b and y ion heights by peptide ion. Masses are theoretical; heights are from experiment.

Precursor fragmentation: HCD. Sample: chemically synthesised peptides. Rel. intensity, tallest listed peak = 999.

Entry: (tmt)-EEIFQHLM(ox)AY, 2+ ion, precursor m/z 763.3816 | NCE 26
```text
253.118 = 10 <y2>
359.213 = 20 <b1>
400.154 = 110 <y3>
488.255 = 30 <b2>
507.266 = 480 <b6^2+>
513.238 = 60 <y4>
563.808 = 430 <b7^2+>
601.339 = 70 <b3>
637.326 = 999 <b8^2+>
650.297 = 90 <y5>
672.845 = 599 <b9^2+>
748.408 = 120 <b4>
778.355 = 20 <y6>
876.466 = 430 <b5>
925.424 = 20 <y7>
1013.525 = 250 <b6>
1038.508 = 10 <y8>
1126.609 = 160 <b7>
```

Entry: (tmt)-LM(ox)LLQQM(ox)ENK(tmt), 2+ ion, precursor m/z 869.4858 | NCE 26
```text
343.254 = 999 <b1>
376.276 = 749 <y1>
490.319 = 874 <y2>
603.374 = 500 <b3>
619.361 = 375 <y3>
716.458 = 624 <b4>
766.397 = 375 <y4>
844.516 = 375 <b5>
894.455 = 375 <y5>
972.575 = 250 <b6>
1022.514 = 500 <y6>
1135.598 = 250 <y7>
1248.653 = 375 <b8>
1395.717 = 250 <y9>
```

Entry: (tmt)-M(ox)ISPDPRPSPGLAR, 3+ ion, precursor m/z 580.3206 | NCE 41
```text
175.119 = 220 <y1>
246.156 = 20 <y2>
257.161 = 20 <y5^2+>
349.203 = 10 <y7^2+>
377.206 = 70 <b1>
416.262 = 10 <y4>
475.780 = 999 <y9^2+>
490.290 = 30 <b2>
513.314 = 230 <y5>
577.322 = 20 <b3>
600.346 = 40 <y6>
697.399 = 579 <y7>
789.401 = 70 <b5>
```

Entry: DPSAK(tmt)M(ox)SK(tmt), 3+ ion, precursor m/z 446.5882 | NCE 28
```text
213.087 = 230 <b2>
300.119 = 240 <b3>
305.675 = 100 <y3^2+>
364.711 = 519 <b5^2+>
371.156 = 110 <b4>
376.276 = 250 <y1>
438.228 = 210 <b6^2+>
463.308 = 519 <y2>
481.744 = 100 <b7^2+>
484.304 = 999 <y4^2+>
519.823 = 729 <y5^2+>
563.339 = 809 <y6^2+>
610.343 = 390 <y3>
```

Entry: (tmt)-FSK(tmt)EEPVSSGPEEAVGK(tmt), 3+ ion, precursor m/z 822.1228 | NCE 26
```text
376.276 = 280 <y1>
377.239 = 70 <b1>
433.297 = 929 <y2>
475.789 = 230 <b4^2+>
479.774 = 360 <y7^2+>
508.285 = 80 <y8^2+>
532.366 = 500 <y3>
540.310 = 999 <b5^2+>
588.837 = 110 <b6^2+>
603.403 = 539 <y4>
638.371 = 839 <b7^2+>
681.887 = 440 <b8^2+>
693.377 = 210 <y12^2+>
725.403 = 470 <b9^2+>
732.445 = 270 <y5>
753.914 = 889 <b10^2+>
802.440 = 70 <b11^2+>
861.488 = 100 <y6>
866.962 = 350 <b12^2+>
931.483 = 559 <b13^2+>
958.541 = 310 <y7>
967.001 = 490 <b14^2+>
1015.562 = 250 <y8>
1016.536 = 539 <b15^2+>
1044.565 = 60 <y16^2+>
1045.046 = 170 <b16^2+>
1079.614 = 130 <b5>
1102.594 = 150 <y9>
1189.626 = 230 <y10>
1275.735 = 70 <b7>
1385.747 = 190 <y12>
1514.790 = 60 <y13>
```

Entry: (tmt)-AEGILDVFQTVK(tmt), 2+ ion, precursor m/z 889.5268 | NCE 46
```text
301.207 = 360 <b1>
376.276 = 430 <y1>
430.250 = 460 <b2>
475.344 = 150 <y2>
487.271 = 739 <b3>
576.392 = 120 <y3>
600.355 = 450 <b4>
704.450 = 50 <y4>
713.440 = 160 <b5>
828.466 = 999 <b6>
851.519 = 50 <y5>
927.535 = 160 <b7>
950.587 = 30 <y6>
1065.614 = 10 <y7>
1074.603 = 50 <b8>
1202.662 = 20 <b9>
```

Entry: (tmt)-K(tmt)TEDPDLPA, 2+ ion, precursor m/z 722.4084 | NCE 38
```text
187.108 = 440 <y2>
300.192 = 20 <y3>
466.776 = 699 <b4^2+>
515.303 = 20 <b5^2+>
572.816 = 999 <b6^2+>
587.428 = 30 <b1>
629.358 = 130 <b7^2+>
677.885 = 10 <b8^2+>
817.518 = 10 <b3>
932.545 = 110 <b4>
1144.625 = 120 <b6>
1257.709 = 30 <b7>
```

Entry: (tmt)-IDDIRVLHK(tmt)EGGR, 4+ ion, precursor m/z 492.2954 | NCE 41
```text
175.119 = 120 <y1>
289.162 = 120 <y3>
304.845 = 20 <y6^3+>
343.254 = 60 <b1>
375.563 = 10 <y8^3+>
388.235 = 70 <y5^2+>
418.204 = 30 <y4>
421.750 = 20 <b5^2+>
427.596 = 30 <y9^3+>
456.764 = 150 <y6^2+>
458.281 = 200 <b2>
465.291 = 999 <y10^3+>
471.285 = 20 <b6^2+>
503.633 = 30 <y11^3+>
513.306 = 110 <y7^2+>
527.827 = 10 <b7^2+>
562.841 = 150 <y8^2+>
573.308 = 719 <b3>
598.021 = 20 <b12^3+>
686.392 = 20 <b4>
```

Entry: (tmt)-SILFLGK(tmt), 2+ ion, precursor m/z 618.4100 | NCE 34
```text
317.202 = 709 <b1>
376.276 = 230 <y1>
430.286 = 879 <b2>
433.297 = 939 <y2>
543.370 = 999 <b3>
546.381 = 719 <y3>
690.439 = 849 <b4>
693.450 = 989 <y4>
803.523 = 539 <b5>
806.534 = 839 <y5>
860.544 = 150 <b6>
919.618 = 350 <y6>
```

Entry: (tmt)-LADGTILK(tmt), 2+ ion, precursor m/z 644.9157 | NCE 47
```text
343.254 = 999 <b1>
376.276 = 480 <y1>
414.291 = 220 <b2>
489.360 = 320 <y2>
529.318 = 589 <b3>
586.340 = 200 <b4>
602.444 = 110 <y3>
687.387 = 470 <b5>
760.513 = 180 <y5>
800.472 = 140 <b6>
875.540 = 50 <y6>
946.577 = 80 <y7>
```

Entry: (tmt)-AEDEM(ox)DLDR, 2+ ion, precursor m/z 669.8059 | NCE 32
```text
175.119 = 999 <y1>
301.207 = 125 <b1>
403.230 = 937 <y3>
430.250 = 125 <b2>
518.257 = 62 <y4>
545.277 = 687 <b3>
665.292 = 62 <y5>
674.319 = 250 <b4>
794.335 = 187 <y6>
936.382 = 375 <b6>
1049.466 = 62 <b7>
1164.493 = 250 <b8>
```

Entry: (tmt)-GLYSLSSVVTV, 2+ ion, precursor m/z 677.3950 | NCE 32
```text
118.086 = 106 <y1>
219.134 = 952 <y2>
400.276 = 176 <b2>
563.339 = 212 <b3>
650.371 = 611 <b4>
763.455 = 411 <b5>
850.487 = 329 <b6>
937.519 = 999 <b7>
1036.588 = 976 <b8>
1135.656 = 470 <b9>
```